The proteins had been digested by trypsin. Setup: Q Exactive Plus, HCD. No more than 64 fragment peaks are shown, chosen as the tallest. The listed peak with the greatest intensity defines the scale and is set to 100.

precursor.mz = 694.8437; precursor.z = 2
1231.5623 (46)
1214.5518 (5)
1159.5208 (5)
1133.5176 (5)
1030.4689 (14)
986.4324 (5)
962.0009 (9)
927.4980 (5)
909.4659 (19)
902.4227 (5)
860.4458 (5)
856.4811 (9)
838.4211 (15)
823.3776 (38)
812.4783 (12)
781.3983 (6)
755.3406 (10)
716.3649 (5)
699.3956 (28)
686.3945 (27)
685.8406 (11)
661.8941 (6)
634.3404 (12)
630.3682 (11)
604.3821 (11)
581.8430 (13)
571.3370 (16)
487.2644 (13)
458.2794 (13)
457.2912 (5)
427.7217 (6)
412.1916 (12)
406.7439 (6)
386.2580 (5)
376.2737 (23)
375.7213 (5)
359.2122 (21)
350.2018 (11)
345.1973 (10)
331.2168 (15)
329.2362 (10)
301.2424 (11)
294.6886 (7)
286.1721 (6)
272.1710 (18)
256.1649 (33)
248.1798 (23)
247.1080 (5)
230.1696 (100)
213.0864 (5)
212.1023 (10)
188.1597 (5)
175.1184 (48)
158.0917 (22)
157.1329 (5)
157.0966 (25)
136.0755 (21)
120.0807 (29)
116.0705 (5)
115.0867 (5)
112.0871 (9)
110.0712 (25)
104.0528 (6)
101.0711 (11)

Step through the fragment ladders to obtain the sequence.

The precursor has m/z 694.8437 and charge 2+, which gives a neutral mass of 1387.673 Da.

y series read C-terminus first; origin at water plus a proton (19.018):
y1 175.1184: +156.1006 = R
y ion 755.3406: +580.2222 = a stretch that the mass alone does not identify
y ion 902.4227: +147.0821 = F
y ion 1030.4689: +128.0462 = Q
Taking the last y ion from MH+ leaves 358.21 = E with the terminal +229.16

b-ion series, N-terminus onward, starting at 1.007 (a proton):
b1 359.2122: +358.2049 = E with the terminal +229.16
b2 487.2644: +128.0522 = Q
b3 634.3404: +147.0760 = F
b4 781.3983: +147.0579 = F
b5 838.4211: +57.0228 = G
b6 909.4659: +71.0448 = A
b ion 1214.5518: +305.0859 = a stretch that the mass alone does not identify
MH+ less water exceeds the last b ion by 156.12, corresponding to R

These steps get as far as [TMT6plex]-EQFFGA<305.0859>R, leaving the gaps open.

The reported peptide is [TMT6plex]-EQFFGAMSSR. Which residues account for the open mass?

The gap of 305.0859 is MSS, calculated 305.105.
Total: 1387.676 Da calculated, 1387.673 Da from the precursor.

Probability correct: 0.99
Peak annotations: 101.07: immonium Q, 104.05: immonium M, 112.09: immonium R-NH3, 120.08: immonium F, 158.09: y1-NH3, 175.12: y1, 230.17: whole tag, 331.22: a1, 359.21: b1, 487.26: b2, 634.34: b3, 685.84: precursor-H2O(2+), 755.34: y7, 781.40: b4, 838.42: b5, 902.42: y8, 909.47: b6, 1030.47: y9, 1214.55: b9